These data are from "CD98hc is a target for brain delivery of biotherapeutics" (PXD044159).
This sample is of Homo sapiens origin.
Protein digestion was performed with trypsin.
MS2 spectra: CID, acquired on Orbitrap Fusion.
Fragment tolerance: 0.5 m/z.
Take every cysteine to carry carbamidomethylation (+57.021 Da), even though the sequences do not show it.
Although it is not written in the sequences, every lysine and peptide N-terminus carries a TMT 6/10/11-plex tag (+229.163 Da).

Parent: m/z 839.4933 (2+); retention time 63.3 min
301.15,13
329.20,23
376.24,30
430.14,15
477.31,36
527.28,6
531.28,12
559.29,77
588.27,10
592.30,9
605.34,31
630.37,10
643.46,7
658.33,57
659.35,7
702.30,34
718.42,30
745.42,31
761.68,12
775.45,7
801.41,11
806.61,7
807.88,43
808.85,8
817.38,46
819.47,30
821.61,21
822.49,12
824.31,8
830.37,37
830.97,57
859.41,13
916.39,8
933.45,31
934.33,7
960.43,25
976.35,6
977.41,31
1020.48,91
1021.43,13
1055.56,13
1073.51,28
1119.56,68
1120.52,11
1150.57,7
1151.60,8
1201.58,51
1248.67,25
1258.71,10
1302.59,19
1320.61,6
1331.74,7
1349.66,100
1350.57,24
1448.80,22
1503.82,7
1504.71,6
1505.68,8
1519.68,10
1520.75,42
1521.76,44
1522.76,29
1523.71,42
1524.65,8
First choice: VTEVSNTLQTK [very high]
PTMs: only the fixed ones | Chemical formula: C67[13C]8H130N16[15N]2O24 | Share of listed intensity explained: 64% | Bonds covered: 10 of 10 | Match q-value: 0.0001 | Species: Homo sapiens | Neutral mass: 1676.972 Da
Interpreted peaks:
301.15,13 = a1
329.20,23 = b1
376.24,30 = y1
430.14,15 = b2
477.31,36 = y2
527.28,6 = unknown
531.28,12 = a3
559.29,77 = b3
588.27,10 = y3-17
592.30,9 = unknown
605.34,31 = y3
630.37,10 = a4
643.46,7 = unknown
658.33,57 = b4
659.35,7 = b4 iso1
702.30,34 = unknown
718.42,30 = y4
745.42,31 = b5
761.68,12 = unknown
775.45,7 = unknown
801.41,11 = y5-18
806.61,7 = unknown
807.88,43 = unknown
808.85,8 = unknown
817.38,46 = unknown
819.47,30 = y5
821.61,21 = unknown
822.49,12 = unknown
824.31,8 = unknown
830.37,37 = parent-18^2
830.97,57 = unknown
859.41,13 = b6
916.39,8 = y6-17
933.45,31 = y6
934.33,7 = y6 iso1
960.43,25 = b7
976.35,6 = unknown
977.41,31 = unknown
1020.48,91 = y7
1021.43,13 = y7 iso1
1055.56,13 = b8-18
1073.51,28 = b8
1119.56,68 = y8
1120.52,11 = y8 iso1
1150.57,7 = unknown
1151.60,8 = unknown
1201.58,51 = b9
1248.67,25 = y9
1258.71,10 = unknown
1302.59,19 = b10
1320.61,6 = unknown
1331.74,7 = y10-18
1349.66,100 = y10
1350.57,24 = y10 iso1
1448.80,22 = unknown
1503.82,7 = unknown
1504.71,6 = unknown
1505.68,8 = unknown
1519.68,10 = unknown
1520.75,42 = unknown
1521.76,44 = unknown
1522.76,29 = unknown
1523.71,42 = unknown
1524.65,8 = unknown